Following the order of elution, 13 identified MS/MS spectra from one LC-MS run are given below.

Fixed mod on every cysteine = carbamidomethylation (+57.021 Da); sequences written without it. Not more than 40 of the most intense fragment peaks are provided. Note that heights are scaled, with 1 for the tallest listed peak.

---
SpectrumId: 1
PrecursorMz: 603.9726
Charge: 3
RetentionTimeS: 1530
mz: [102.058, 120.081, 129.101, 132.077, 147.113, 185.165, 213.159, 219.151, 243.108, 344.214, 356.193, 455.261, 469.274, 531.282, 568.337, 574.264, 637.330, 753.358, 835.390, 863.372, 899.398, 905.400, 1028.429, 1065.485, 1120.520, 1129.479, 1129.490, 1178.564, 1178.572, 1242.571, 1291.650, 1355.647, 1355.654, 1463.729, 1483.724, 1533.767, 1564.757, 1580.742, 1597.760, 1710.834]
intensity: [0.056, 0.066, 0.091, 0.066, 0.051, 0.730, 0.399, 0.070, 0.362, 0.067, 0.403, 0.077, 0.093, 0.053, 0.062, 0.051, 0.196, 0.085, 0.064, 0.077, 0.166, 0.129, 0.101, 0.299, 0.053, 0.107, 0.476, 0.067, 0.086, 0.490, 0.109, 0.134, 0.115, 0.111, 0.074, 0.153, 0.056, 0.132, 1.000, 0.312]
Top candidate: VLNQLLTEM[+15.9949]DGM[+15.9949]SAKK, confident, 99%
Backbone bonds with an ion: 10 of 15
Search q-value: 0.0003
Fragment ions:
147.11: y1
637.33: y6
899.40: y8
1028.43: y9
1129.49: y10
1242.57: y11
1355.65: y12
1483.72: y13
1597.76: y14
1710.83: y15
213.16: b2
455.26: b4
568.34: b5
129.10: y1-H2O
1065.49: y10-CH4SO
1178.57: y11-CH4SO
1291.65: y12-CH4SO
1580.74: y14-NH3
185.17: a2
243.11: internal NQ
356.19: internal LNQ
469.27: internal LNQL

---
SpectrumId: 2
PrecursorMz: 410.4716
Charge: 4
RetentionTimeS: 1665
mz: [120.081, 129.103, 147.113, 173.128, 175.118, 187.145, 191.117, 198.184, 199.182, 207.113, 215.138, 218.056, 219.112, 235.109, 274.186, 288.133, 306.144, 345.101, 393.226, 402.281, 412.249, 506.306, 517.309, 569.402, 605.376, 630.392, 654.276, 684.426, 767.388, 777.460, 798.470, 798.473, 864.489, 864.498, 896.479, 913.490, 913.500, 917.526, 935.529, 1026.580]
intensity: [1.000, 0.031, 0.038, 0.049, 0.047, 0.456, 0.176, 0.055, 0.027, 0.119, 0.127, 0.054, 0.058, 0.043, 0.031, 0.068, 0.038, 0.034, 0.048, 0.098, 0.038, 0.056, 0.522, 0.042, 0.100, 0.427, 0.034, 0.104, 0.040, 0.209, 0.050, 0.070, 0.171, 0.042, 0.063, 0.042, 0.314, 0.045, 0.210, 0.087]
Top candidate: SLNNQFASFIDKVR, confident, 99%
Backbone bonds with an ion: 8 of 13
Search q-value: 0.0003
From protein: Keratin, type II cytoskeletal 1 (KRT1, P04264)
Location: 186-199
Protein's organism: Homo sapiens
Fragment ions:
175.12: y1
274.19: y2
402.28: y3
517.31: y4
630.39: y5
777.46: y6
864.50: y7
935.53: y8
917.53: y8-H2O
173.13: a2
191.12: internal FA-CO
207.11: internal SF-CO
219.11: internal FA
235.11: internal SF
288.13: internal FAS-H2O
306.14: internal FAS
120.08: F immonium

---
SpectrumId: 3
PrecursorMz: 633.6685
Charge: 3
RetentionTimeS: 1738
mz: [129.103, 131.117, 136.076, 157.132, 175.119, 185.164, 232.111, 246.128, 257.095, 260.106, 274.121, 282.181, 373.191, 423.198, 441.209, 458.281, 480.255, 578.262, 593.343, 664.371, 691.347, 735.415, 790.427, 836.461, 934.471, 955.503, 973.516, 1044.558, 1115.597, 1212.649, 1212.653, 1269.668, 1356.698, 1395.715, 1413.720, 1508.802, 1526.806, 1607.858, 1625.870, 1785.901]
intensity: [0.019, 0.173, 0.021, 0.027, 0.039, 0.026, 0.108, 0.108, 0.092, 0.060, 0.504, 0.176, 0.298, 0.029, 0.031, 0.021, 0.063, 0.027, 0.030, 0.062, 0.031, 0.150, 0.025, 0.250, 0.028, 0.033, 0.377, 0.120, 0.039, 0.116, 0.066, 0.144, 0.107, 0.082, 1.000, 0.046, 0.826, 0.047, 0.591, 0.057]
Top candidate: LCVIGSGPAAHTAAIYAAR, confident, 99%
Backbone bonds with an ion: 16 of 18
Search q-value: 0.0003
From protein: Thioredoxin reductase (E5676_scaffold139G00110, A0A5D3CMC1)
Location: 12-30
Protein's organism: Cucumis melo
Fragment ions:
175.12: y1
480.26: y4
593.34: y5
664.37: y6
735.42: y7
836.46: y8
973.52: y9
1044.56: y10
1115.60: y11
1212.65: y12
1269.67: y13
1356.70: y14
1413.72: y15
1526.81: y16
1625.87: y17
1785.90: y18
274.12: b2
373.19: b3
955.50: y9-H2O
1395.72: y15-H2O
1508.80: y16-H2O
1607.86: y17-H2O
246.13: a2
232.11: internal CV-CO
260.11: internal CV
136.08: Y immonium

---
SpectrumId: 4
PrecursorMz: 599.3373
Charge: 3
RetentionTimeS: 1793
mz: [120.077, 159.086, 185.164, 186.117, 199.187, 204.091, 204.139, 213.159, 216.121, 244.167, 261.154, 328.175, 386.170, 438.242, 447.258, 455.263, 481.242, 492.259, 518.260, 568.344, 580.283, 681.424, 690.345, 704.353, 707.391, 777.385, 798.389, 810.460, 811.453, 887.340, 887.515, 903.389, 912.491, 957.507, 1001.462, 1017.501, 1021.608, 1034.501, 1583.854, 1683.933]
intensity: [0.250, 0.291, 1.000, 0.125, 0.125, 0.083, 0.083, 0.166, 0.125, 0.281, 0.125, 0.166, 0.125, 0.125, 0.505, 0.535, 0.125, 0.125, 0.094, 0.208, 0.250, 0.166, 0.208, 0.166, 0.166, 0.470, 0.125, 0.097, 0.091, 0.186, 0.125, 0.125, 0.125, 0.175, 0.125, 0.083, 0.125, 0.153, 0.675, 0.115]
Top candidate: LVEANALKM[+15.9949]EIIPNPK, probable, 90%
Backbone bonds with an ion: 7 of 15
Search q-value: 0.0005
From protein: UTP--glucose-1-phosphate uridylyltransferase (E5676_scaffold451G001650, A0A5D3BPF1)
Location: 314-329
Protein's organism: Cucumis melo
Fragment ions:
244.17: y2
455.26: y4
568.34: y5
681.42: y6
810.46: y7
957.51: y8
1583.85: y14
213.16: b2
438.24: y4-NH3
1021.61: y9-CH4SO
185.16: a2
518.26: internal LKM[+15.9949]E

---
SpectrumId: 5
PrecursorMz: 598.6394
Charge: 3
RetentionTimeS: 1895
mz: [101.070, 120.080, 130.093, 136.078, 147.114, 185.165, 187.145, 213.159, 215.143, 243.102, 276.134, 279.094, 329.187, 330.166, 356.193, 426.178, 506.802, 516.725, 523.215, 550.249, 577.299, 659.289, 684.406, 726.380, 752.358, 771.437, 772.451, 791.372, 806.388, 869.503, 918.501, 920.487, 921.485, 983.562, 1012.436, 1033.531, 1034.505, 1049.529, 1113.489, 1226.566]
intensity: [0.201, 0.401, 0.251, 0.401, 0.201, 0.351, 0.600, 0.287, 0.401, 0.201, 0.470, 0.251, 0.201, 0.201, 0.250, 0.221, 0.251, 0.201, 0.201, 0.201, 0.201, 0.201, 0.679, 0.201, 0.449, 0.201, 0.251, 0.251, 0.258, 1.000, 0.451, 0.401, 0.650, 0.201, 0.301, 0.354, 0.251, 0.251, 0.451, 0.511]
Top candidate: VLNQLLTEMDGM[+15.9949]SAKK, probable, 90%
Backbone bonds with an ion: 6 of 15
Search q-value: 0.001
Fragment ions:
147.11: y1
752.36: y7
1012.44: y9
1113.49: y10
1226.57: y11
791.37: y14²⁺
213.16: b2
185.17: a2
356.19: internal LNQ
101.07: Q immonium

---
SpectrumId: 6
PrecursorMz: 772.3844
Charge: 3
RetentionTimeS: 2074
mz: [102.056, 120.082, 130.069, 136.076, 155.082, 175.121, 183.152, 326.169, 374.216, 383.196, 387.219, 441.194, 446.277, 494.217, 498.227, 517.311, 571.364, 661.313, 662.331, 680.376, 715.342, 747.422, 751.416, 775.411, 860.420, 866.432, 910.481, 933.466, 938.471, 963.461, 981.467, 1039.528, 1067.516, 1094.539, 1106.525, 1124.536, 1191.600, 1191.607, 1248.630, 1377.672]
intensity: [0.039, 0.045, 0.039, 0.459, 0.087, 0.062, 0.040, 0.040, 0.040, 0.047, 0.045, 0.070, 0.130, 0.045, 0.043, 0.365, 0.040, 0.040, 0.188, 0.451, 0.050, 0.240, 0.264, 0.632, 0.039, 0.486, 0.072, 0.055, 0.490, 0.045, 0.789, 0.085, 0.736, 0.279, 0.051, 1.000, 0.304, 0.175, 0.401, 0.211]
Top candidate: YRVENLYEGPLDDAYASAIR, confident, 99%
Backbone bonds with an ion: 13 of 19
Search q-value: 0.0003
Fragment ions:
175.12: y1
446.28: y4
517.31: y5
680.38: y6
751.42: y7
866.43: y8
981.47: y9
1094.54: y10
1191.60: y11
1248.63: y12
1377.67: y13
662.33: b5
775.41: b6
938.47: b7
1067.52: b8
1124.54: b9
963.46: y9-H2O
1106.53: b9-H2O
747.42: a6
910.48: a7
1039.53: a8
155.08: internal GP
326.17: internal PLD
383.20: internal GPLD
102.06: E immonium
136.08: Y immonium

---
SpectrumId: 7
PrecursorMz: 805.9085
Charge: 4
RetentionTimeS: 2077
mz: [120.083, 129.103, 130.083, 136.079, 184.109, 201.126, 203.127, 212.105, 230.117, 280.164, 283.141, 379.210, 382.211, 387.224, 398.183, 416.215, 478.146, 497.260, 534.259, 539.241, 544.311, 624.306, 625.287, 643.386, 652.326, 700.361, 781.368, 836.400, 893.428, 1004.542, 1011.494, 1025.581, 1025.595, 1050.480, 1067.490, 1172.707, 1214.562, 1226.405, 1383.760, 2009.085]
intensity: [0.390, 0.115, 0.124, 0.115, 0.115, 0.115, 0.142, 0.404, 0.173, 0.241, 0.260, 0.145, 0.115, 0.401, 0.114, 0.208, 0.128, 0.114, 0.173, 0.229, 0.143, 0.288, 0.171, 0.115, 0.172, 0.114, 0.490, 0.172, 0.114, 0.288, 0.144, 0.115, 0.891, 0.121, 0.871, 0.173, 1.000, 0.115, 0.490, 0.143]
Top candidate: HAGLCLETQGFPNAVNQPNFPSVVVKPGDK, probable, 90%
Backbone bonds with an ion: 11 of 29
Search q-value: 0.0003
From protein: Aldose 1-epimerase (E5676_scaffold629G001340, A0A5D3DYQ1)
Location: 298-327
Protein's organism: Cucumis melo
Fragment ions:
416.22: y4
544.31: y5
643.39: y6
1025.60: y10
1383.76: y13
379.21: b4
539.24: b5
652.33: b6
781.37: b7
1067.49: b10
534.26: b10²⁺
1214.56: b11
129.10: y1-H2O
1050.48: b10-NH3
184.11: internal PN-CO
212.11: internal PN
283.14: internal PNA
382.21: internal PNAV
120.08: F immonium

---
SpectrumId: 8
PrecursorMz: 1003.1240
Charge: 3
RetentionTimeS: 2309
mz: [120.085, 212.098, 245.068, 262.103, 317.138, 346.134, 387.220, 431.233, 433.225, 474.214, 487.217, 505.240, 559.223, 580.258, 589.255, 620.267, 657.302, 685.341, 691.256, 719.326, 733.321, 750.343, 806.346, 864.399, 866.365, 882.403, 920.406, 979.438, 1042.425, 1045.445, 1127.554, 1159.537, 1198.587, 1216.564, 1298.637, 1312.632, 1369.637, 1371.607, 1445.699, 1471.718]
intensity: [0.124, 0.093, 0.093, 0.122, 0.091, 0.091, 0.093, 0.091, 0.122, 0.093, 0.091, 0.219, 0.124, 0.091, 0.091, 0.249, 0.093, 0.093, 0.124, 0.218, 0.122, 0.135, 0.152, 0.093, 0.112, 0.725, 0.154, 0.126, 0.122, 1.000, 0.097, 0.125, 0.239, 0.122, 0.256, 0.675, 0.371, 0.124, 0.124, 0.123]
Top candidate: GM[+15.9949]GLSVGTM[+15.9949]IAGWDETGPGLYYVDSEGGR, probable, 90%
Backbone bonds with an ion: 9 of 28
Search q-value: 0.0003
From protein: Proteasome subunit beta (E6C27_scaffold82G00430, A0A5A7VGZ1)
Location: 147-175
Protein's organism: Cucumis melo
Fragment ions:
505.24: y5
620.27: y6
882.40: y8
1045.45: y9
1312.63: y12
1369.64: y13
979.44: y18²⁺
719.33: b8
866.37: b9
487.22: y5-H2O
864.40: y8-H2O
431.23: internal PGLY

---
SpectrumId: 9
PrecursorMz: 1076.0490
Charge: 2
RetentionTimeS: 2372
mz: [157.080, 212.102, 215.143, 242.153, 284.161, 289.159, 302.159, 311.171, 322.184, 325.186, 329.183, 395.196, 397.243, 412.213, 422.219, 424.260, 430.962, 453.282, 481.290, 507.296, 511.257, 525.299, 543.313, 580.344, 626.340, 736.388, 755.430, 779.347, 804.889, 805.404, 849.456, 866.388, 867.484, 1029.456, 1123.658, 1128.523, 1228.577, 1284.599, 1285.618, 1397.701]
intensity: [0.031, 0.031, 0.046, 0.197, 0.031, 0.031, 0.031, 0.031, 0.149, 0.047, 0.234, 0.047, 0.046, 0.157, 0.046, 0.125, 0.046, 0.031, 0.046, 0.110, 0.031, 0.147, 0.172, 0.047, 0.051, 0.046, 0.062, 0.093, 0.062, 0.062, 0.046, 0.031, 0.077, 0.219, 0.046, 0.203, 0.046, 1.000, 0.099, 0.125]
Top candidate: IQSLTPNIGVVYSGMGPDFR, confident, 99%
Backbone bonds with an ion: 10 of 19
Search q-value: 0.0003
From protein: Proteasome subunit alpha type (E6C27_scaffold110G00560, A0A5A7TN15)
Location: 65-84
Protein's organism: Cucumis melo
Fragment ions:
322.18: y2
779.35: y7
866.39: y8
1029.46: y9
1128.52: y10
1284.60: y12
1397.70: y13
804.89: y15²⁺
242.15: b2
329.18: b3
543.31: b5
867.48: b8
311.17: b3-H2O
424.26: b4-H2O
525.30: b5-H2O
736.39: b7-H2O
212.10: internal PN
325.19: internal PNI
580.34: internal PNIGVV

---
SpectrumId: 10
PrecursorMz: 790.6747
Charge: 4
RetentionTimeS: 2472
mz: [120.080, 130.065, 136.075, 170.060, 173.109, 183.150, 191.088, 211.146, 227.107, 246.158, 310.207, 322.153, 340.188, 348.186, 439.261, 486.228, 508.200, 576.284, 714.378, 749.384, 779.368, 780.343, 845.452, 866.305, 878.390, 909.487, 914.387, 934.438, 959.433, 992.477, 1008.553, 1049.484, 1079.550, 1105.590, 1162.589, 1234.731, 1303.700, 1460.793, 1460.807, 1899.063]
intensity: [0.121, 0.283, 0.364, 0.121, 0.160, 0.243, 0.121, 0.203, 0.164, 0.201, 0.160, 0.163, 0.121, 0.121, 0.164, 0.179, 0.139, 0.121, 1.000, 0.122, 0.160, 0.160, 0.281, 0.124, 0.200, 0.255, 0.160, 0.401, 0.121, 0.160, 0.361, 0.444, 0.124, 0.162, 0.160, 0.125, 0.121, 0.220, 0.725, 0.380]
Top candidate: YAIICQENGLVPIVEPEILVDGPHDIKK, probable, 90%
Backbone bonds with an ion: 8 of 27
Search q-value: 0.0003
From protein: Fructose-bisphosphate aldolase (E5676_scaffold202G001050, A0A5D3C653)
Location: 169-196
Protein's organism: Cucumis melo
Fragment ions:
909.49: y8
1008.55: y9
1234.73: y11
1460.81: y13
1899.06: y17
348.19: b3
878.39: b7
1049.48: b9
340.19: internal PEI
136.08: Y immonium

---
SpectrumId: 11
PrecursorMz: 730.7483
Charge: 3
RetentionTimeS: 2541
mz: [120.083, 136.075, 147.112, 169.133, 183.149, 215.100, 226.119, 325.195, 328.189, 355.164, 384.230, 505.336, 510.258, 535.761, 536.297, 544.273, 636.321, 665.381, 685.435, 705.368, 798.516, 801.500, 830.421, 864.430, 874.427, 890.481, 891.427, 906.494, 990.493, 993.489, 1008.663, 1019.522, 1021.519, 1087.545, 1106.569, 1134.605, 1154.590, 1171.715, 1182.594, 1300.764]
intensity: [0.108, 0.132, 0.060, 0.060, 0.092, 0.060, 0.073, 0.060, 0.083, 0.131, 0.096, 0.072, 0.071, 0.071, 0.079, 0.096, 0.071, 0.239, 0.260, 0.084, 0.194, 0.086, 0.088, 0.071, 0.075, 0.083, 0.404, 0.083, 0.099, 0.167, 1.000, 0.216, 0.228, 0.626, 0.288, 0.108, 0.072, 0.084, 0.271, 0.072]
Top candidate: NRLPPSPQEYPILGLNLLR, probable, 90%
Backbone bonds with an ion: 7 of 18
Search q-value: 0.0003
Fragment ions:
685.44: y6
798.52: y7
1008.66: y9
1171.72: y10
1300.76: y11
384.23: b3
665.38: b6
890.48: b8
1019.52: b9
510.26: b9²⁺
1182.59: b10
1154.59: a10
226.12: internal PQ
136.08: Y immonium

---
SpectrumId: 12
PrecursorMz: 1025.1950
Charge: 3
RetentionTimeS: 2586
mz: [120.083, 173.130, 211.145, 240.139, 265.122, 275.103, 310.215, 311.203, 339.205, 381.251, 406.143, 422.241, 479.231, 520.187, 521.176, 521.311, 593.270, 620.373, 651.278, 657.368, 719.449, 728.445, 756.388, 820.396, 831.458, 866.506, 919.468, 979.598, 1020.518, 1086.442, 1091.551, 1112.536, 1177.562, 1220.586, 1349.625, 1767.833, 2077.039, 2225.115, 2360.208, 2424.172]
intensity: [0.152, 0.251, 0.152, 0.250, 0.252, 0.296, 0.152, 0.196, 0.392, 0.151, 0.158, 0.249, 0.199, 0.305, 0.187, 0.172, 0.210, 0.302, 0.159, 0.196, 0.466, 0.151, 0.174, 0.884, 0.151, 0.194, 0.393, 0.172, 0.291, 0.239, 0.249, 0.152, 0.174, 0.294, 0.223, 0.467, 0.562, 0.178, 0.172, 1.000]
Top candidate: TVPAAVPAIVFLSGGQSEEEATVNLNAM[+15.9949]NK, probable, 90%
Backbone bonds with an ion: 8 of 29
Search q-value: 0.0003
From protein: Fructose-bisphosphate aldolase (E5676_scaffold202G001050, A0A5D3C653)
Location: 254-283
Protein's organism: Cucumis melo
Fragment ions:
479.23: y4
593.27: y5
820.40: y7
919.47: y8
1020.52: y9
1091.55: y10
1220.59: y11
1349.63: y12
422.24: b5-H2O
521.31: b6-H2O
173.13: a2
339.21: internal VPAA
381.25: internal VPAI
120.08: F immonium

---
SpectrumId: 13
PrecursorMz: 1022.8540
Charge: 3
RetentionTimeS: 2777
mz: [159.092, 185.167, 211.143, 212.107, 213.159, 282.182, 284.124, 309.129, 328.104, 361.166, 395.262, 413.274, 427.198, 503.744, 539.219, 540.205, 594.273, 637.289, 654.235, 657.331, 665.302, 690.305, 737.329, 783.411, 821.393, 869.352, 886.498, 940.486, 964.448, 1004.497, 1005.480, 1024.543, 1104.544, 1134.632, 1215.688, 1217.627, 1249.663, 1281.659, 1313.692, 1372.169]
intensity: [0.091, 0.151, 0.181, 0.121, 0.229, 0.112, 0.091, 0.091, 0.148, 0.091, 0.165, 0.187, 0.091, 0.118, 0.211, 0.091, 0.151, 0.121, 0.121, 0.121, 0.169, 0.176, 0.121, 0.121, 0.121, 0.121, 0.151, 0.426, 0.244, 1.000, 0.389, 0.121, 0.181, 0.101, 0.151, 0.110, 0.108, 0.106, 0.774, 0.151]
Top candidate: VLLSICSLLTDPNPDDPLVPEIAHM[+15.9949]YK, probable, 90%
Backbone bonds with an ion: 8 of 26
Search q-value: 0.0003
Fragment ions:
594.27: y4
665.30: y5
1004.50: y8
1313.69: y11
213.16: b2
413.27: b4
886.50: b8
1215.69: b11
940.49: y8-CH4SO
395.26: b4-H2O
185.17: a2
211.14: internal PL

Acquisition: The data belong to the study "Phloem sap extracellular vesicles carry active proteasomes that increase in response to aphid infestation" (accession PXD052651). The specimen is from Cucumis melo var. momordica. The sample: material: phloem sap extracellular vesicles. Proteolytic enzyme: trypsin. Mass spectrometer used: TripleTOF 5600.